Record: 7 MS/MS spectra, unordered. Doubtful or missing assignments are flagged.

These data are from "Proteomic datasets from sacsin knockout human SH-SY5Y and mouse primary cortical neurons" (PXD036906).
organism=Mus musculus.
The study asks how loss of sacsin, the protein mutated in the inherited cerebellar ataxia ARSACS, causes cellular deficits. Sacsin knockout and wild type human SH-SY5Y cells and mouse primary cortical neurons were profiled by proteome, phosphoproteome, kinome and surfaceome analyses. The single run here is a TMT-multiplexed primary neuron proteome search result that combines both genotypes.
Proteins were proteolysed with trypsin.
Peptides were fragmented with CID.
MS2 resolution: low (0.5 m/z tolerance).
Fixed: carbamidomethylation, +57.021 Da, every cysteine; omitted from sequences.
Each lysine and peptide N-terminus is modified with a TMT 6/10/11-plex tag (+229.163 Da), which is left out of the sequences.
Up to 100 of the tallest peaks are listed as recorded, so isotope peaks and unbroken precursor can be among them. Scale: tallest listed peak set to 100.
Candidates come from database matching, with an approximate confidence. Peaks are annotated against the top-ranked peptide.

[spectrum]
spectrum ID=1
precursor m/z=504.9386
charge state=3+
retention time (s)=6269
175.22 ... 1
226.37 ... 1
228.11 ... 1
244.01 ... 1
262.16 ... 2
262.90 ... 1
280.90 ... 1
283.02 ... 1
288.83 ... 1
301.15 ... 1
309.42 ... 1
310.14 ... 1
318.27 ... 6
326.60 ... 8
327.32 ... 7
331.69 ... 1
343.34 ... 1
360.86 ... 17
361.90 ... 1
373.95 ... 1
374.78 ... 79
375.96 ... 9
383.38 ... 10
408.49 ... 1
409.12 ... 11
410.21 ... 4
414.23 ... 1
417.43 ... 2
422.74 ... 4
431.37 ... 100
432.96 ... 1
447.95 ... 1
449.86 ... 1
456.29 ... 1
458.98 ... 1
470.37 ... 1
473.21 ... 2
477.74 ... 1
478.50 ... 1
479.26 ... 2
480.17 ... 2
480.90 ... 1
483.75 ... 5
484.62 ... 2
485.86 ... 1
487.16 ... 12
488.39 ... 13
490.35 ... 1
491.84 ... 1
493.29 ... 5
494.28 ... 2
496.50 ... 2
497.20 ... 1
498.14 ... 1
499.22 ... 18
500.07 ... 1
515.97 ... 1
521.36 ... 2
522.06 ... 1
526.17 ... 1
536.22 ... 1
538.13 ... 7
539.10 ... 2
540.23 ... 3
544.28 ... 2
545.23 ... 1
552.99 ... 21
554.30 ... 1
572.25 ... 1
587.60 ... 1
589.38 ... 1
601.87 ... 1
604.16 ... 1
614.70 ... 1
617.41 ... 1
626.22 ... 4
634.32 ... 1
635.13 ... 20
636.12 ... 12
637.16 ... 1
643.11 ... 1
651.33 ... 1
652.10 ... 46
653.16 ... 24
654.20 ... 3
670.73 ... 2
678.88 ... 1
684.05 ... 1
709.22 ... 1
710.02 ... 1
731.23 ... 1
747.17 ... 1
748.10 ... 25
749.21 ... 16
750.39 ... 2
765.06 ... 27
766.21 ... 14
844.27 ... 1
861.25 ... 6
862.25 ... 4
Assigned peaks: 262.16 y2 +SR, 409.12 y3 +F, 538.13 y4 +E, 652.10 y5 +N, 326.60 y5^2, 765.06 y6 +L, 383.38 y6^2, 496.50 y8^2 +NL, 635.13 b3 +YQN, 748.10 b4 +L, 431.37 b5^2 +L, 488.39 b6^2 +N, 552.99 b7^2 +E, 626.22 b8^2 +F, 374.78 b4^2 or y6-NH3^2, 410.21 y3+i, 539.10 y4+i, 653.16 y5+i, 749.21 b4+i, 766.21 y6+i
Rank 1: YQNLLNEFSR, probability 99%

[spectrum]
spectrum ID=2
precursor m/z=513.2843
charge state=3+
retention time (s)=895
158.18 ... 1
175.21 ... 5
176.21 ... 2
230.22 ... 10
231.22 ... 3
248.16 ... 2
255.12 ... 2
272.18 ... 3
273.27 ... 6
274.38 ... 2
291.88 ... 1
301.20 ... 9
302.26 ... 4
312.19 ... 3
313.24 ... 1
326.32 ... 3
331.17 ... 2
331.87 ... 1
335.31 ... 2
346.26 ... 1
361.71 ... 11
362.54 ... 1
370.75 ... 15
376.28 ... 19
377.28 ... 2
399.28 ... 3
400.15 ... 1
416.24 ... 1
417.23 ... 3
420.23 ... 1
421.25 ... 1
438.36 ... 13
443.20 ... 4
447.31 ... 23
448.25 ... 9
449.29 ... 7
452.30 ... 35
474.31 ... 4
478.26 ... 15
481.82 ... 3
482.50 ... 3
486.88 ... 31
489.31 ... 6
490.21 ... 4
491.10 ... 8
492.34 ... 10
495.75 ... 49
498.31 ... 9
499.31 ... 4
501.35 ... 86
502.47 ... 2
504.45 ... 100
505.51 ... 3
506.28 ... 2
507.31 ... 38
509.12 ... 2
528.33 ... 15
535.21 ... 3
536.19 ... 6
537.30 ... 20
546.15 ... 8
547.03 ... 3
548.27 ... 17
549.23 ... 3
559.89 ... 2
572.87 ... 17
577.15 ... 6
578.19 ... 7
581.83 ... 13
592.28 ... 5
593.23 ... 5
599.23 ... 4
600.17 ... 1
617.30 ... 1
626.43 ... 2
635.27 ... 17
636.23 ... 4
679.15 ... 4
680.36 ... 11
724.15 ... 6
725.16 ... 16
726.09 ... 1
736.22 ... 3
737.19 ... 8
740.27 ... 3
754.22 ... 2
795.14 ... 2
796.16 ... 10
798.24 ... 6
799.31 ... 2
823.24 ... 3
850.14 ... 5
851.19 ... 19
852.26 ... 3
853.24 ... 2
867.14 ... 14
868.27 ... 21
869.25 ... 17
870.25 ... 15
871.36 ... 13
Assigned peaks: 376.28 y1 +K, 447.31 y2 +A, 548.27 y3 +T, 635.27 y4 +S, 798.24 y5 +Y, 301.20 b1 +A, 740.27 b6, 370.75 b6^2, 452.30 b7^2 +Y, 495.75 b8^2 +S, 546.15 b9^2 +T, 361.71 b6-H2O^2, 486.88 b8-H2O^2, 537.30 b9-H2O^2, 572.87 b10-H2O^2, 581.83 b10^2 or y9-H2O^2, 507.31 p-H2O^3, 377.28 y1+i, 448.25 y2+i, 549.23 y3+i, 636.23 y4+i, 799.31 y5+i
Rank 1: AGHSSAYSTAK, probability 99%

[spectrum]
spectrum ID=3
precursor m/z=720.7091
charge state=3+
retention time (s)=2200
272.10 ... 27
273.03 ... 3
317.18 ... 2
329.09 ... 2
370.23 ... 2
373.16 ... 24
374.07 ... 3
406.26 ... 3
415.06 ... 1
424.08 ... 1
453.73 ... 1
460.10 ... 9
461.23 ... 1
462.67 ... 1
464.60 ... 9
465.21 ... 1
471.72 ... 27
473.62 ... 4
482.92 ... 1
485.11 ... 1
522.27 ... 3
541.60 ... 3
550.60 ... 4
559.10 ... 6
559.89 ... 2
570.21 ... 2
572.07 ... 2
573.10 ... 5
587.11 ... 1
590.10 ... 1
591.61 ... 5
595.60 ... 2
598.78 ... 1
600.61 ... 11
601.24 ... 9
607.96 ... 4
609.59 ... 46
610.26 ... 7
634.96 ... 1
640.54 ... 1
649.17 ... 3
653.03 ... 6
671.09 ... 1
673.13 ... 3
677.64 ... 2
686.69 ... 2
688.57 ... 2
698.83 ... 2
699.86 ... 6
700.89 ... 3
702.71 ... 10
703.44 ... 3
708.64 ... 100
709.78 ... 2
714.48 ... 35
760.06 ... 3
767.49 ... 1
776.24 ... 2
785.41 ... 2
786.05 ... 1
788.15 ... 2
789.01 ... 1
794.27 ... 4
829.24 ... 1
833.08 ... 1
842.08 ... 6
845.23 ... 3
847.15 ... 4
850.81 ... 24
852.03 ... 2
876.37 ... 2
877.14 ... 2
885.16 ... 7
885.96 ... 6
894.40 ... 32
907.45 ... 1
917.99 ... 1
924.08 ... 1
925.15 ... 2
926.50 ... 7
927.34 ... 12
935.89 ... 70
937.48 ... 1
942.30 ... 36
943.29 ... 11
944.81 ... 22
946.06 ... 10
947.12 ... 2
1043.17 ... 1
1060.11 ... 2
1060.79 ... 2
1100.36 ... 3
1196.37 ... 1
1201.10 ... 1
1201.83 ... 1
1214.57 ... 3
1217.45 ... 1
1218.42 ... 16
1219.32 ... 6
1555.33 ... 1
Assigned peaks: 272.10 y2 +PR, 373.16 y3 +T, 460.10 y4 +S, 573.10 y5 +L, 788.15 y7 +SQ, 845.23 y8 +G, 942.30 y9 +P, 471.72 y9^2, 522.27 y10^2 +T, 1214.57 y12 +NG, 607.96 y12^2, 317.18 b1 +S, 673.13 b5, 760.06 b6 +S, 847.15 b7 +S, 946.06 b8 +V, 559.10 b10^2 +NG, 1218.42 b11 +T, 609.59 b11^2, 794.27 b15^2, 850.81 b16^2 +L, 894.40 b17^2 +S, 944.81 b18^2 +T, 600.61 b11-H2O^2, 935.89 b18-H2O^2, 714.48 p-H2O^3, 374.07 y3+i, 461.23 y4+i, 789.01 y7+i, 943.29 y9+i, 947.12 b8+i, 1219.32 b11+i
Rank 1: SPASTSSVNGTPGSQLSTPR, probability 99%

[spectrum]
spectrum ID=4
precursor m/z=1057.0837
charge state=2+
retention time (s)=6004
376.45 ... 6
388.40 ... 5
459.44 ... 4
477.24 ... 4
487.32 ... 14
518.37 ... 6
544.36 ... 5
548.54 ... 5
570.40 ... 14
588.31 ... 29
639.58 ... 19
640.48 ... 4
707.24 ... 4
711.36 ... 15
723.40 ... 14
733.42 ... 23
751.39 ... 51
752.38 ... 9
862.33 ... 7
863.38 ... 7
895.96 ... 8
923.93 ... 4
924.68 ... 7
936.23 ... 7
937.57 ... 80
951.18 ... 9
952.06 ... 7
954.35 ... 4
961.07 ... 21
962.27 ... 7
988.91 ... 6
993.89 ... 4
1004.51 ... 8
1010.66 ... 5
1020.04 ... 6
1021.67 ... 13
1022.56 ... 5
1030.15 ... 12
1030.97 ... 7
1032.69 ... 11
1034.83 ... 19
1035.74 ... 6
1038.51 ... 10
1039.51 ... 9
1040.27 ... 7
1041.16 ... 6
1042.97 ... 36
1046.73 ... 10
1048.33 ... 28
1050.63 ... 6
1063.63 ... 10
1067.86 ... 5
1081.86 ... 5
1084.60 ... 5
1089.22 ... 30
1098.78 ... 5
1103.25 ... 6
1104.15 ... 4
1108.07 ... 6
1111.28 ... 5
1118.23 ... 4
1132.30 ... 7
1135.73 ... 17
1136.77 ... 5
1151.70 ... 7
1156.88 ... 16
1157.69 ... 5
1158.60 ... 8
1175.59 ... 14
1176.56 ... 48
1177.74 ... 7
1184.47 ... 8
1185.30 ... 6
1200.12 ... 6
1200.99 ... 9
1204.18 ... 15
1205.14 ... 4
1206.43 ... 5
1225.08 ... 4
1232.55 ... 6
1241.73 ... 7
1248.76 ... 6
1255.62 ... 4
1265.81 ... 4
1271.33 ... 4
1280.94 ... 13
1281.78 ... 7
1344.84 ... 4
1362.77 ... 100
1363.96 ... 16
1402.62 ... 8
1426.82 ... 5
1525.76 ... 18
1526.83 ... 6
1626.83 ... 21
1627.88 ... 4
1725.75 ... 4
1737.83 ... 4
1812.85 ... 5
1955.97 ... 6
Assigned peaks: 477.24 y2 +TK, 711.36 y4 +SF, 937.57 y6 +PE, 1050.63 y7 +L, 1151.70 y8 +T, 1265.81 y9 +N, 1362.77 y10 +P, 1525.76 y11 +Y, 1626.83 y12 +T, 1812.85 y14 +SV, 487.32 b3 +ASV, 588.31 b4 +T, 751.39 b5 +Y, 1063.63 b8 +PNT, 1176.56 b9 +L, 1402.62 b11 +PE, 1737.83 b14 +SFT, 570.40 b4-H2O, 733.42 b5-H2O, 1158.60 b9-H2O, 1255.62 b10-H2O, 723.40 a5, 1048.33 p-H2O^2, 752.38 b5+i, 1177.74 b9+i, 1363.96 y10+i, 1526.83 y11+i, 1627.88 y12+i
Rank 1: ASVTYPNTLPESFTK, probability 99%

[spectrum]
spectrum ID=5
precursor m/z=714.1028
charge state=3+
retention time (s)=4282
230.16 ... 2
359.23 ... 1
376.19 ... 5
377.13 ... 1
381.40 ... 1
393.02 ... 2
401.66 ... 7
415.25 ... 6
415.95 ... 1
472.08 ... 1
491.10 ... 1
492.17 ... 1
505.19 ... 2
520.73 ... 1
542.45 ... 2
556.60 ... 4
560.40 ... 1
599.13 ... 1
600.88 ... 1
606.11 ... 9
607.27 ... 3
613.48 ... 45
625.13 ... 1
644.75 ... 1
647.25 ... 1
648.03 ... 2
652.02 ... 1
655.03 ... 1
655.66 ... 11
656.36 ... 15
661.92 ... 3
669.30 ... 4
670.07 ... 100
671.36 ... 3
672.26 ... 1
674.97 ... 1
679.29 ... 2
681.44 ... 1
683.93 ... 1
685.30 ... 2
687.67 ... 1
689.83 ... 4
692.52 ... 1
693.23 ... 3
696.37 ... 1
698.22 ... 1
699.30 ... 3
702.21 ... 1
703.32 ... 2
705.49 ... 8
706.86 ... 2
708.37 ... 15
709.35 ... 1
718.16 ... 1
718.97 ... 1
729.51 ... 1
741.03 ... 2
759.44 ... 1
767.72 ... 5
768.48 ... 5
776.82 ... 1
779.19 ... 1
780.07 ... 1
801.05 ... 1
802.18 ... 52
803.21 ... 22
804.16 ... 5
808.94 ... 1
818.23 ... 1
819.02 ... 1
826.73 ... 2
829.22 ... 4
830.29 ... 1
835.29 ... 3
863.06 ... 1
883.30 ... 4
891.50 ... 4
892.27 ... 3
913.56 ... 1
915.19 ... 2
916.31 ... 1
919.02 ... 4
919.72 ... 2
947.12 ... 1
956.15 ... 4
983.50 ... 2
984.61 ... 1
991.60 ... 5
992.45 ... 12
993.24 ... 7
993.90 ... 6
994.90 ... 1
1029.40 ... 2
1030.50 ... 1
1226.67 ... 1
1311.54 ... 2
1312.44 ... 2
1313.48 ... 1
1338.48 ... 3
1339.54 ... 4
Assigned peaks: 376.19 y1 +K, 505.19 y2 +E, 606.11 y3 +T, 705.49 y4 +V, 802.18 y5 +P, 401.66 y5^2, 656.36 y11^2, 891.50 y13^2 +LK, 415.25 b3^2 +ELK, 983.50 b5 +PG, 613.48 b8^2 +GAN, 670.07 b9^2 +I, 708.37 p-H2O^3, 377.13 y1+i, 607.27 y3+i, 803.21 y5+i, 984.61 b5+i
Rank 1: ELKPGGANIPVTEK, probability 99%

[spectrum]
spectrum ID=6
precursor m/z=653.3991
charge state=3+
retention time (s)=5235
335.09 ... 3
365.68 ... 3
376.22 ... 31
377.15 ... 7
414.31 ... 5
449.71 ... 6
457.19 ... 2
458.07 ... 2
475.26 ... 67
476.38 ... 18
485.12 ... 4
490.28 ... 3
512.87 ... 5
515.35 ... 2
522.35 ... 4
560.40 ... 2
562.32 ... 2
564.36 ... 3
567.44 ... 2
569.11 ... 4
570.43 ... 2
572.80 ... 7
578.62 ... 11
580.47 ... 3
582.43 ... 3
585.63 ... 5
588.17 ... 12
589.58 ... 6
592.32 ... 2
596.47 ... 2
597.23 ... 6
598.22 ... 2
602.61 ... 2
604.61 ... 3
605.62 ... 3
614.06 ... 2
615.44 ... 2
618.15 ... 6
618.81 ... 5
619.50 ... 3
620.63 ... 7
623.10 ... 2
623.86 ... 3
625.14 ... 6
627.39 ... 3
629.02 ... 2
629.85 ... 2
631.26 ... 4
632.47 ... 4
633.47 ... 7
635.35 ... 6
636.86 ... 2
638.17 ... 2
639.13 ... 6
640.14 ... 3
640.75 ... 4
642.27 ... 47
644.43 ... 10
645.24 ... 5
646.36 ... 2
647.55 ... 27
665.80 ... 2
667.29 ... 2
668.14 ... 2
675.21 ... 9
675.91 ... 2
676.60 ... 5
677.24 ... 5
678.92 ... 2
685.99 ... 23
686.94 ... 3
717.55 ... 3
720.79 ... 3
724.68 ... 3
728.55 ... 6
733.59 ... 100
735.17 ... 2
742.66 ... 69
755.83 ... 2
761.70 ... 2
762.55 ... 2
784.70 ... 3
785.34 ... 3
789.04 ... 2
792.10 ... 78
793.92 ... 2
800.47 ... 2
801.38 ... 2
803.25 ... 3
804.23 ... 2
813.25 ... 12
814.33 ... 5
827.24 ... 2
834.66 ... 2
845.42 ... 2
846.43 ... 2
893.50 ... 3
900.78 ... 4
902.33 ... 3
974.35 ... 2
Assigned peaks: 376.22 y1 +K, 475.26 y2 +V, 588.17 y3 +L, 675.21 y4 +S, 578.62 b8^2, 642.27 b9^2 +Q, 685.99 b10^2 +S, 742.66 b11^2 +L, 792.10 b12^2 +V, 733.59 b11-H2O^2, 647.55 p-H2O^3, 377.15 y1+i, 476.38 y2+i
Rank 1: HYQLLSALQSLVK, probability 35%; another sequence or form, probability 65%

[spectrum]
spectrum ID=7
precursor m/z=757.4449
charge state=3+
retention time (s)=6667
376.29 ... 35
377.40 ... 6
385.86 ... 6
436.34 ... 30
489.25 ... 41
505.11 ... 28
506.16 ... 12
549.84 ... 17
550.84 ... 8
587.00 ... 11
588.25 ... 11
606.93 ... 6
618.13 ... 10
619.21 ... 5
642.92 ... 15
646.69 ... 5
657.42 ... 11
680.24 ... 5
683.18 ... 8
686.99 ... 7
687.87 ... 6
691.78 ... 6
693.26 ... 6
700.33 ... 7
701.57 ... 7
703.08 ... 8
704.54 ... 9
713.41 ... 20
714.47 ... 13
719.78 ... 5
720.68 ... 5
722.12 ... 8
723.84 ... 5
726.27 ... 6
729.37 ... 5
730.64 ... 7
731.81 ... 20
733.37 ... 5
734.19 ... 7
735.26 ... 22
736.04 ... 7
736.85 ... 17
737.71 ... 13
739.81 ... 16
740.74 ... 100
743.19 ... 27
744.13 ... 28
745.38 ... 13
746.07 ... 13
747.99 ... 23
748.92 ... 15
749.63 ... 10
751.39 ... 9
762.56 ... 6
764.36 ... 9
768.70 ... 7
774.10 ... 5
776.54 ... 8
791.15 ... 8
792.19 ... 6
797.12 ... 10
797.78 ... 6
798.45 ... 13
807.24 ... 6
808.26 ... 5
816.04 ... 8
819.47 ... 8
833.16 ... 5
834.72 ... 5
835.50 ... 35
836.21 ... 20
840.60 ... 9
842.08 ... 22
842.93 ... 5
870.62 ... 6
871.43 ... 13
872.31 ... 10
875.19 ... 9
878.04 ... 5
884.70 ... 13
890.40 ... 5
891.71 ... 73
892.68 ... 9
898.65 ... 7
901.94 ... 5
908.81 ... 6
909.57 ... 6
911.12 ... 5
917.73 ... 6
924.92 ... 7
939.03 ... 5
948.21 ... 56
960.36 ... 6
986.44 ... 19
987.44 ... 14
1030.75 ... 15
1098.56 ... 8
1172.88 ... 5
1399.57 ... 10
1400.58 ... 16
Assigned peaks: 376.29 y1 +K, 489.25 y2 +L, 588.25 y3 +V, 871.43 y5 +PW, 436.34 y5^2, 986.44 y6 +D, 587.00 y7^2 +W, 1098.56 b8, 549.84 b8^2, 642.92 b9^2 +W, 1399.57 b10 +D, 700.33 b10^2, 842.08 b12^2 +PW, 891.71 b13^2 +V, 948.21 b14^2 +L, 739.81 b11-H2O^2, 377.40 y1+i, 987.44 y6+i
Rank 1: SLLILDDVWDPWVLK, probability 90%